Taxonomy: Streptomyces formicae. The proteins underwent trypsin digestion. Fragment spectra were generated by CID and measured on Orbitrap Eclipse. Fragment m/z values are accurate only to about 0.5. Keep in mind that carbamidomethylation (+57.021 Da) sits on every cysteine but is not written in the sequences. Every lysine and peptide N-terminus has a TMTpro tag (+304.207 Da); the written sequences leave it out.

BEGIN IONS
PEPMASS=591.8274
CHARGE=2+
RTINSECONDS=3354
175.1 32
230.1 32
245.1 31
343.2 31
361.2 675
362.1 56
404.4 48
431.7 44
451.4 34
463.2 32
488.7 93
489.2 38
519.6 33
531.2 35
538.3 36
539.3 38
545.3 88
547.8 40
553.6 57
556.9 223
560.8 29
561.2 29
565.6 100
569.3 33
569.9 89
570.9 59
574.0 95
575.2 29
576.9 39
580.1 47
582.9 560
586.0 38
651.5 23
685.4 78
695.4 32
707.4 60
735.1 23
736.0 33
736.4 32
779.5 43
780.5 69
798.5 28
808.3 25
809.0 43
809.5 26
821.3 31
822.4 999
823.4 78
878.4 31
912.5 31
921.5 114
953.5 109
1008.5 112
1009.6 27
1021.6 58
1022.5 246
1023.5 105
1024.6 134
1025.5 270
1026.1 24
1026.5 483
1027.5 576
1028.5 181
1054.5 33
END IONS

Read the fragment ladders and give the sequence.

The neutral mass calculated from the precursor m/z 591.8274 and charge 2+ is 1181.640 Da.

From a start of water plus a proton (19.018), the y ions read from the C-terminal end:
y1 175.1: +156.1 = R
y? 361.2: +186.1 = a gap consistent with W, or A + D, or E + G, or S + V
y? 821.3: +460.1 = an unresolved gap
Going from the last y ion to the whole peptide (MH+): 361.3 = G with the terminal +304.21

b ladder as read from the N-terminus, with a proton (1.007) as the base:
b2 463.2: +462.2 = a gap consistent with A + S, or G + T, after taking off the terminal +304.21
b4 707.4: +244.2 = a gap consistent with D + E, or F + P, or L/I + M, or M(+15.99) + P
b5 822.4: +115.0 = D
b6 921.5: +99.1 = V
b7 1008.5: +87.0 = S
Last b ion to MH+ minus water: 156.1 = R

From b 463.2, y 821.3 and the neutral mass: 100.8 = T

Partial sequence: GT[244.2 Da]DVSR.

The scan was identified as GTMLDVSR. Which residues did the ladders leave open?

The gap of 244.2 is ML, calculated 244.125.
Peptide mass: 1181.640 Da (calculated).

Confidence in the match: secure, 99%
What each peak is:
y1 175.1
y3 361.2
y7 821.3
b2 463.2
b4 707.4
b5 822.4
b6 921.5
b7 1008.5
y2-NH3 245.1
y3-H2O 343.2
p-H2O(2+) 582.9
b5 M+1 823.4
b7 M+1 1009.6